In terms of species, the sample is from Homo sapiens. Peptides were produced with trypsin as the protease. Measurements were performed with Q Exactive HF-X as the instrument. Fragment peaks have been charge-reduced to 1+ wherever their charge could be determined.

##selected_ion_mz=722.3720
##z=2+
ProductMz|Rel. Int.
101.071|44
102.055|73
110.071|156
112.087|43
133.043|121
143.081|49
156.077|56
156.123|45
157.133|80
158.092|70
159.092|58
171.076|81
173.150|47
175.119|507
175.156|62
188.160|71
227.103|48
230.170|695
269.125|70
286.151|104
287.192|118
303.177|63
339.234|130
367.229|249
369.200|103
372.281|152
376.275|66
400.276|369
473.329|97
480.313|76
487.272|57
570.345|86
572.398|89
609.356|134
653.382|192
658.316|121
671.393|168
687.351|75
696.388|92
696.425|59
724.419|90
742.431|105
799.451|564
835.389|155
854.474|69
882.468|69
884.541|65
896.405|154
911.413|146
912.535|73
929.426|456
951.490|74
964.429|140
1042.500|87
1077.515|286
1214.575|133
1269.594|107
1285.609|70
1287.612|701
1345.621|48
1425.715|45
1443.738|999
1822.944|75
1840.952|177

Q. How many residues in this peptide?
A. Its length is 9 residues.

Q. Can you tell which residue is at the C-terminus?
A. R (arginine).

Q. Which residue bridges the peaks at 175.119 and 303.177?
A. The difference is 128.058, which corresponds to glutamine (Q), residue mass 128.059.

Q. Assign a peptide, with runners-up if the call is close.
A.
#1 (+229.16)-HLESWC(+57.02)VQR 0.99

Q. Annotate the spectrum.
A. y_1 = 175.119, y_2 = 303.177, y_6 = 835.389, y_7 = 964.429, y_8 = 1077.515, b_1 = 367.229, b_2 = 480.313, b_3 = 609.356, b_4 = 696.388, b_5 = 882.468, b_6 = 1042.500, y_1-NH3 = 158.092, y_2-NH3 = 286.151, a_1 = 339.234, a_5 = 854.474, prec = 1443.738, Q immonium = 101.071, E immonium = 102.055, H immonium = 110.071, R-NH3 immonium = 112.087, C(cam) immonium = 133.043, W immonium = 159.092, tag ion = 230.170

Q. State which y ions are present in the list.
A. y1, y2, y6, y7 and y8.